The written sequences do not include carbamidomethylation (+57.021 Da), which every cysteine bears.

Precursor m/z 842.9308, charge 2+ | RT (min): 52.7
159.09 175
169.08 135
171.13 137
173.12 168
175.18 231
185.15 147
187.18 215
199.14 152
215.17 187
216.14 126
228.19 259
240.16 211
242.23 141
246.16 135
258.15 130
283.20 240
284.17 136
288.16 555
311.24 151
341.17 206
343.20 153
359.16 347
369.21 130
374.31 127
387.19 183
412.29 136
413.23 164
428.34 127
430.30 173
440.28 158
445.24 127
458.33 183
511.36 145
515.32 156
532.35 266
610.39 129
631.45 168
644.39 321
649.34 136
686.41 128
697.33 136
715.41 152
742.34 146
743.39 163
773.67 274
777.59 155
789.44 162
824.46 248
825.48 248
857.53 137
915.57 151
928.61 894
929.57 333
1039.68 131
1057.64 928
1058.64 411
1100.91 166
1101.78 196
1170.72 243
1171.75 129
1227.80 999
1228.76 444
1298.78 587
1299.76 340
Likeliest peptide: GDDVAGLESPLVSAAAGR, 99%
Molecular formula: C70H117N21O27 | Theoretical neutral mass: 1683.8428 Da | Share of listed intensity explained: 57% | Bond coverage: 12 of 17 | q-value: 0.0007 | Protein match: RanBP2-type domain-containing protein (30M24.105, Q586T3) | Taxon: Trypanosoma brucei | Neutral mass: 1683.847 Da | Residues whose order the peaks leave open: G1-D2, S9-L11, A15-G17
Fragment matches:
173.12: b2
175.18: y1
215.17: y2-NH3
288.16: b3
359.16: a4
369.21: b4-H2O
374.31: y4
387.19: b4
430.30: a5
440.28: b5-H2O
445.24: y5
458.33: b5
515.32: b6
532.35: y6
610.39: b7-H2O
631.45: y7
928.61: y10
929.57: y10 isotope
1057.64: y11
1058.64: y11 isotope
1170.72: y12
1171.75: y12 isotope
1227.80: y13
1228.76: y13 isotope
1298.78: y14
1299.76: y14 isotope

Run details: Sample from Trypanosoma brucei. Recorded for this sample: strain: procyclic form 29-13; material: mitochondrial extract; extract: streptavidin pulldown of biotinylated proteins; genotype: RESC6-TurboID, RESC14 RNAi. Proteolysis was carried out with trypsin. Precursors were fragmented using HCD; instrument: Orbitrap Fusion Lumos. Fragment m/z values are accurate only to about 0.5.